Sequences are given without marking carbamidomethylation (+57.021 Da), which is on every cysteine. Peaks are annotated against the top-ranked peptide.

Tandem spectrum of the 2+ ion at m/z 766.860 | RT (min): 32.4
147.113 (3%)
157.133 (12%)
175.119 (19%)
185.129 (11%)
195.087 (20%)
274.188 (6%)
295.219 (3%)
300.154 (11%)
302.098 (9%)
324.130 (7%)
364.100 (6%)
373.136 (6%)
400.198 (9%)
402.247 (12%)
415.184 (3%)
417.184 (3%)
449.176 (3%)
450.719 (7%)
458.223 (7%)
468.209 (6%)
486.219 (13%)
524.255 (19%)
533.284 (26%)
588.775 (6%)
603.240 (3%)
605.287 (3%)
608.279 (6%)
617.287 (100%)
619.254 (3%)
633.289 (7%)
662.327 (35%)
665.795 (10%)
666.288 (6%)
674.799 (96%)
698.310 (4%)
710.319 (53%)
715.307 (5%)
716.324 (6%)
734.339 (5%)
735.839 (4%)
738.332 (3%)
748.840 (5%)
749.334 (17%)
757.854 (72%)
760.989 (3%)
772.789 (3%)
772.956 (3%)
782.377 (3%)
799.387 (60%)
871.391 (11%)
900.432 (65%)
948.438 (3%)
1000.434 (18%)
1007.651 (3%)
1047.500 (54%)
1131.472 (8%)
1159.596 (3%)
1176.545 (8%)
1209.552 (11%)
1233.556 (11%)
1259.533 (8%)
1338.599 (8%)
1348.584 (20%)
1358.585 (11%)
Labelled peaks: 175.119 = y1; 274.188 = y2; 402.247 = y3; 533.284 = y4; 662.327 = y5; 799.387 = y6; 400.198 = y6(2+); 900.432 = y7; 450.719 = y7(2+); 1047.500 = y8; 524.255 = y8(2+); 1176.545 = y9; 588.775 = y9(2+); 1233.556 = y10; 617.287 = y10(2+); 1348.584 = y11; 674.799 = y11(2+); 710.319 = y12(2+); 185.129 = b2; 300.154 = b3; 486.219 = b5; 633.289 = b6; 734.339 = b7; 871.391 = b8; 1000.434 = b9; 1131.472 = b10; 1259.533 = b11; 608.279 = y10-H2O(2+); 665.795 = y11-H2O(2+); 666.288 = y11-NH3(2+); 468.209 = b5-H2O; 716.324 = b7-H2O; 157.133 = a2; 458.223 = a5; 605.287 = a6; 757.854 = precursor-H2O(2+); 302.098 = int. DGE; 373.136 = int. ADGE
Candidates, best first:
1. LADGEFTHEMQVR | 99%
Elemental formula: C65H101N19O22S
Calculated monoisotopic mass: 1531.7089 Da
Explained intensity: 85%

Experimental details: Conditions of this sample: run type: standard. Fragmentation type: HCD. Sample: chemically synthesised peptides.